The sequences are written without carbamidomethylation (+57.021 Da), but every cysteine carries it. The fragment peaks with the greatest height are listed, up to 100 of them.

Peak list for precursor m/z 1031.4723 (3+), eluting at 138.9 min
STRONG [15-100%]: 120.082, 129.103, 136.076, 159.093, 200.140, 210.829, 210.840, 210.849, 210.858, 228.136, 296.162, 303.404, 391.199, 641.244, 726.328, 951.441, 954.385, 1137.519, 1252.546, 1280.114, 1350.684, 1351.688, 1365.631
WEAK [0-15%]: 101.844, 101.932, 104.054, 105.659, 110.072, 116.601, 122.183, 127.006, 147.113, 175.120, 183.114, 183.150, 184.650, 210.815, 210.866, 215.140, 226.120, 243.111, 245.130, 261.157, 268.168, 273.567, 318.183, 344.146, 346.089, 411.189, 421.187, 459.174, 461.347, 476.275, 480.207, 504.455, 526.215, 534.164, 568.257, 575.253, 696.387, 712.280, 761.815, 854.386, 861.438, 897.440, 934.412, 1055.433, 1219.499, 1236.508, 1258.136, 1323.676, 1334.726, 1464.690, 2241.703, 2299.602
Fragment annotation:
  104.054 Imm-M
  120.082 Imm-F
  129.103 y1-H2O
  147.113 y1
  159.093 Imm-W
  261.157 y2
  268.168 a3
  296.162 b3
  344.146 IDD internal
  346.089 DDD internal
  411.189 b4
  421.187 y3
  459.174 IDDD internal
  526.215 b5
  568.257 y4
  641.244 b6
  712.280 b7
  726.328 y6
  854.386 y7
  934.412 y8-NH3
  951.441 y8
  954.385 b9
  1055.433 b10
  1137.519 y9
  1236.508 b12-H2O
  1252.546 y10
  1365.631 y11
  1464.690 y12
First choice: (-17.03)-QAIDDDANQTAQMTAAVLDWPQGTFCNK (prob. 99%)
Mods: cyclisation to pyroglutamate on the N-terminus
Molecular formula: C131H198N36O47S2
Calculated monoisotopic mass: 3091.3652 Da
Precursor error: +9.7 ppm
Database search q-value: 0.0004
From protein: Electron transfer flavoprotein subunit beta (Etfb, Q8MR58)
Species: Drosophila melanogaster
Neutral mass: 3091.395 Da
Order not shown by the fragments: Q1-I3, N8-Q9, A11-A16, G23-T24

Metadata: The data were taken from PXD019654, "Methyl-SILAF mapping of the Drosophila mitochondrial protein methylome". Species: Drosophila melanogaster. The protease here was trypsin. The peptide ions were fragmented by HCD.